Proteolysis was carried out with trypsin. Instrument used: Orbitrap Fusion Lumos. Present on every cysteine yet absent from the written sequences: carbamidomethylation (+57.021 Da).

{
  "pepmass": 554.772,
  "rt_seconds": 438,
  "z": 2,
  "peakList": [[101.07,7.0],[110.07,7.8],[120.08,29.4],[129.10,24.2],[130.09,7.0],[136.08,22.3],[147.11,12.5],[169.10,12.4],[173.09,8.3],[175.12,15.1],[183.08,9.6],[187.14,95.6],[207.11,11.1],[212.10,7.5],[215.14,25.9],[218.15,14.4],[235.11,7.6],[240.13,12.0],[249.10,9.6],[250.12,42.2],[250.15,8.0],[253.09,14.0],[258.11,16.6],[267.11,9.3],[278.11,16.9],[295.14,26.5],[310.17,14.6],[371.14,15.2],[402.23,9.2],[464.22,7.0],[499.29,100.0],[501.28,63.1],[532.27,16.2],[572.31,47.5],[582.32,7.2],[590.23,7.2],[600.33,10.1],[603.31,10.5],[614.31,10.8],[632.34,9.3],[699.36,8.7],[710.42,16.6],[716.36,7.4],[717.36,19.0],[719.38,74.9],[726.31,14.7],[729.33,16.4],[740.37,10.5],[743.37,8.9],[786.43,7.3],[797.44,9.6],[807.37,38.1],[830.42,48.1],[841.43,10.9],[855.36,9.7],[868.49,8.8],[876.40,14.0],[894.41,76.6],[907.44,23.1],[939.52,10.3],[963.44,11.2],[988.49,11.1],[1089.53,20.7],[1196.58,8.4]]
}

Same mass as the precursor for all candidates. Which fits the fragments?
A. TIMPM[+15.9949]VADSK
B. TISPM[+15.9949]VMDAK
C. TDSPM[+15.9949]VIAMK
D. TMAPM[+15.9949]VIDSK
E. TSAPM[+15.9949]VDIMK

Candidate B, TISPM[+15.9949]VMDAK. The b and y ions that match come to 3 for A, 6 for B, 1 for C, 1 for D and 1 for E.

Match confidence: probable
Not ruled out: TISPMVM[+15.9949]DAK - outside chance
Peak assignments (first sequence):
m/z 187.14: a2
m/z 894.41: y8
m/z 807.37: y7
m/z 215.14: b2
m/z 129.10: y1-H2O
m/z 218.15: y2
m/z 876.40: y8-H2O
m/z 147.11: y1
m/z 743.37: y7-CH4SO
m/z 590.23: int. PM[+15.9949]VMD
m/z 130.09: y1-NH3
m/z 464.22: y4